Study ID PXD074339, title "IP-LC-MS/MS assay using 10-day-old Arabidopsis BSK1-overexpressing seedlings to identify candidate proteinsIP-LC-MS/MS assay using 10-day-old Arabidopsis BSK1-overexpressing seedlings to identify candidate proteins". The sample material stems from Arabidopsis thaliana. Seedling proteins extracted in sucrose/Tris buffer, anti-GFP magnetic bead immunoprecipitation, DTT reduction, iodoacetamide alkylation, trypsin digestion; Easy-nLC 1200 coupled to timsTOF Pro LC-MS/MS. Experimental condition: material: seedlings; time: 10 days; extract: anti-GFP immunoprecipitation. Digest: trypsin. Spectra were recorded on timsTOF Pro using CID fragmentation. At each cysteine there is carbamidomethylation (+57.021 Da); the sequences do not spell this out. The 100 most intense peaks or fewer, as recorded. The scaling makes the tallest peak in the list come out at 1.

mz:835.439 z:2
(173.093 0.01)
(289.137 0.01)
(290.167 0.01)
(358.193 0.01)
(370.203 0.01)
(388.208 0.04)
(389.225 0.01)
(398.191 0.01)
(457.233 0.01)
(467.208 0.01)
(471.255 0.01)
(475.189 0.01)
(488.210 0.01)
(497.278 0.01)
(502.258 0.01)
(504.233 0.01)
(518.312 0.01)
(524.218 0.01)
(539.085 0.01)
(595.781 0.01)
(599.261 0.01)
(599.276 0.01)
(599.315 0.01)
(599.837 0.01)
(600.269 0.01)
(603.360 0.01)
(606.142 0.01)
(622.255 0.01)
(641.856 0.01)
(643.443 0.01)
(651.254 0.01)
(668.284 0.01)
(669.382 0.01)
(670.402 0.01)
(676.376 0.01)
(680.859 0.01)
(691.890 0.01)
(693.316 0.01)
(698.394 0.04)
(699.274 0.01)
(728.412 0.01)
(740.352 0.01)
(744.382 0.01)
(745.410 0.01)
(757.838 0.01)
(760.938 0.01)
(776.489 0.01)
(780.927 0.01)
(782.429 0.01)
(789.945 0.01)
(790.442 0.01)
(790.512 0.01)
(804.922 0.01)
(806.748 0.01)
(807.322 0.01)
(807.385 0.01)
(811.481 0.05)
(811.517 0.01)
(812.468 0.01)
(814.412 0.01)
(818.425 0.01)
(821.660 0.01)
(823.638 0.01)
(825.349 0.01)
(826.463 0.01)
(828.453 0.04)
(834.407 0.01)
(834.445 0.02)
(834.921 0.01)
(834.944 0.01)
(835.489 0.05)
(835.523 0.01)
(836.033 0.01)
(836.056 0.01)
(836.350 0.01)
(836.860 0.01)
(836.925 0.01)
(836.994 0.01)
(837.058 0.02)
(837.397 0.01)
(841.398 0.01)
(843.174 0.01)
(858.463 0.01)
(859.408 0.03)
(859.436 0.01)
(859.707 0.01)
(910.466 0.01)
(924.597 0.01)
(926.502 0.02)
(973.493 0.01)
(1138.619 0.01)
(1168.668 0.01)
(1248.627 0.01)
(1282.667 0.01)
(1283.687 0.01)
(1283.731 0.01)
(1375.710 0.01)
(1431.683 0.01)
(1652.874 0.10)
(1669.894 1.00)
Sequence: CKVNNKDLPSPIER
Estimated confidence: 90%
Mods: only the fixed ones
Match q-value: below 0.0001
Measured neutral mass: 1668.863 Da
Identified fragments:
m/z 698.394: y6
m/z 811.481: y7
m/z 926.502: y8
m/z 1168.668: y10
m/z 641.856: y11(2+)
m/z 289.137: b2
m/z 388.208: b3
m/z 502.258: b4
m/z 744.382: b6
m/z 859.436: b7
m/z 497.278: y4-NH3
m/z 599.276: b5-NH3
m/z 841.398: b7-H2O
m/z 1669.894: precursor